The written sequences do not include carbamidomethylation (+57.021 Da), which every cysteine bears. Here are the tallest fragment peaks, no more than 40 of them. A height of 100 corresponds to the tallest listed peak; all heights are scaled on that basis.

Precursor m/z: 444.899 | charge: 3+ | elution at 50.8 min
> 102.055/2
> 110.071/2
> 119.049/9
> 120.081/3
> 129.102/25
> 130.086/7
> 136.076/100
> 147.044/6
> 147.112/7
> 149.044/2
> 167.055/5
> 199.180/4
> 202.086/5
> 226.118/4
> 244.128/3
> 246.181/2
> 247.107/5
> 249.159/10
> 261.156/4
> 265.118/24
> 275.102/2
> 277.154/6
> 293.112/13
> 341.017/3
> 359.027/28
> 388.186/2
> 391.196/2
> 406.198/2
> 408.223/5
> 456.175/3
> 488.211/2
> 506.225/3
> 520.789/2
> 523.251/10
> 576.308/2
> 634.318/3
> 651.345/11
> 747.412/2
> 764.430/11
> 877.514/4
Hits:
  YEYLIKDFNK, 0.99
Modifications: none; Chemical formula: C64H93N13O18; Calculated mass: 1331.6762 Da; Matched intensity: 77%; Taxon: Streptococcus mutans; Stretches of unproven order: Y1-E2
Fragment assignments: 102.055 imm E, 120.081 imm F, 129.102 y1-18, 130.086 y1-17, 136.076 imm Y, 147.112 y1, 244.128 y2-17, 249.159 YL-28 internal, 261.156 y2, 265.118 a2, 275.102 b2-18, 277.154 YL internal, 293.112 b2, 388.186 EYL-18 internal, 391.196 y3-17, 406.198 EYL internal, 408.223 y3, 456.175 b3, 506.225 y4-17, 520.789 y8^2+, 523.251 y4, 576.308 y9-18^2+, 634.318 y5-17, 651.345 y5, 764.430 y6, 877.514 y7

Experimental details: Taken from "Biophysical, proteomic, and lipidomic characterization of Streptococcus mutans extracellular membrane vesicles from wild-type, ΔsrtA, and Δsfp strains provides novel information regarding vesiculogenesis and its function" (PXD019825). Source organism: Streptococcus mutans serotype C. Sample details: material: cytoplasmic membrane; medium: Terleckyj defined medium; genotype: wild type. Proteins were proteolysed with trypsin. Data acquired on Q Exactive HF.